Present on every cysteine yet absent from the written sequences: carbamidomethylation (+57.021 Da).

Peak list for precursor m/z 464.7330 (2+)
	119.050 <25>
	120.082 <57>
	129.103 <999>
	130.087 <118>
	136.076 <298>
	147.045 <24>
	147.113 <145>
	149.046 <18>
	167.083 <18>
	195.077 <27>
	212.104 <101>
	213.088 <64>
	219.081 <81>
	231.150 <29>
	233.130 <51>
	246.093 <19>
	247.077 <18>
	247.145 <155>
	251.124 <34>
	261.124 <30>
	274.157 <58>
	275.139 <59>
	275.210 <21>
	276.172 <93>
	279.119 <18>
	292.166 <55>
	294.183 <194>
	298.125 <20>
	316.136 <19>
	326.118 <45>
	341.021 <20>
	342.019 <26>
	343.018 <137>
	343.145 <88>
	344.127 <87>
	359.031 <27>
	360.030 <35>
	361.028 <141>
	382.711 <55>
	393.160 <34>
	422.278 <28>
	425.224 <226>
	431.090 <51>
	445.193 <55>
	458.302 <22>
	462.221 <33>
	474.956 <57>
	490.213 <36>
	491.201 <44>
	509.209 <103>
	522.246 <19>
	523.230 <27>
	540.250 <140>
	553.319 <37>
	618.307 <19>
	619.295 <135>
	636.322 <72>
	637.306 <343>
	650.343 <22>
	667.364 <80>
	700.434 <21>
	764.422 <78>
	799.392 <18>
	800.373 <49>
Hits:
- KYPN(deam)MFK: 0.99
PTMs: deamidation on N4
Chemical formula: C44H65N9O11S
Calculated mass: 927.4524 Da
Share of listed intensity explained: 57%
Backbone bonds with an ion: 6 of 6
Source protein: Adenosylhomocysteinase 3 (AHCYL2, Q96HN2)
Order not shown by the fragments: none
Explained peaks:
* 147.11 = y1
* 294.18 = y2
* 425.22 = y3
* 540.25 = y4
* 637.31 = y5
* 800.37 = y6
* 292.17 = b2
* 129.10 = y1-H2O
* 130.09 = y1-NH3
* 276.17 = y2-H2O
* 523.23 = y4-NH3
* 274.16 = b2-H2O
* 275.14 = b2-NH3
* 344.13 = PN(deam)M internal
* 491.20 = PN(deam)MF internal
* 120.08 = imm(F)
* 136.08 = imm(Y)

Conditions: The biological source of the sample is Homo sapiens. Cleaved with trypsin. Fragmentation was done with HCD.